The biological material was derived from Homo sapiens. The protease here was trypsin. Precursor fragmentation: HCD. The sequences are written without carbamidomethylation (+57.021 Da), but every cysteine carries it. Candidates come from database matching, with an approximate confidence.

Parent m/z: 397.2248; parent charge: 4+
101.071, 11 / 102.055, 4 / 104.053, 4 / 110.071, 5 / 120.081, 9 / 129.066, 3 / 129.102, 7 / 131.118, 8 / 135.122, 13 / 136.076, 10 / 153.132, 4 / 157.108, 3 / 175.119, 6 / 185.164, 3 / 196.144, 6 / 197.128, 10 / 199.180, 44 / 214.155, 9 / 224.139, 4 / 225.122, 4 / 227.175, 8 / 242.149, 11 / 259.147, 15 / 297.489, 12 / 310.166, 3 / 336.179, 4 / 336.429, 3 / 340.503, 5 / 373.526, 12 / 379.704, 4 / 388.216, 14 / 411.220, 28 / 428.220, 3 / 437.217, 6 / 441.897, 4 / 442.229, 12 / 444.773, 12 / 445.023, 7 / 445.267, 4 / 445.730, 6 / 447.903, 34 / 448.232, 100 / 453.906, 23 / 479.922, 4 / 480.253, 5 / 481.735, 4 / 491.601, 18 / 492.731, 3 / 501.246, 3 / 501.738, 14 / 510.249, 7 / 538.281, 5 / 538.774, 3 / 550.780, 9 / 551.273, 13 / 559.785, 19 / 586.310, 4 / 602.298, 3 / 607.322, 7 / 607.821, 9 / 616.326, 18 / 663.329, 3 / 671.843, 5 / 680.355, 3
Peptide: LLQLVEDRGSGRSR (high)
Modifications: none
Calculated monoisotopic mass: 1584.8696 Da
Explained intensity: 54%
Protein match: Probable ATP-dependent RNA helicase DDX5 (DDX5, P17844)
Residues whose order the peaks leave open: G9-S13
Peak assignments: {"Q immonium": 101.071, "E immonium": 102.055, "y1-H2O": 157.108, "y1": 175.119, "a2": 199.180, "int LQ-CO": 214.155, "b2": 227.175, "int LQ": 242.149, "y7^3": 259.147, "y8^3": 297.489, "y6^2": 310.166, "y9^3": 340.503, "y10^3": 373.526, "y7-NH3^2": 379.704, "y7^2": 388.216, "y11^3": 411.220, "y8-NH3^2": 437.217, "y8^2": 445.730, "y12^3": 453.906, "y13^3": 491.601, "y9-H2O^2": 501.246, "y9-NH3^2": 501.738, "y9^2": 510.249, "y10-H2O^2": 550.780, "y10-NH3^2": 551.273, "y10^2": 559.785, "y6-NH3": 602.298, "y11-H2O^2": 607.322, "y11-H2O^2+i": 607.821, "y11^2": 616.326, "y12-NH3^2": 671.843, "y12^2": 680.355}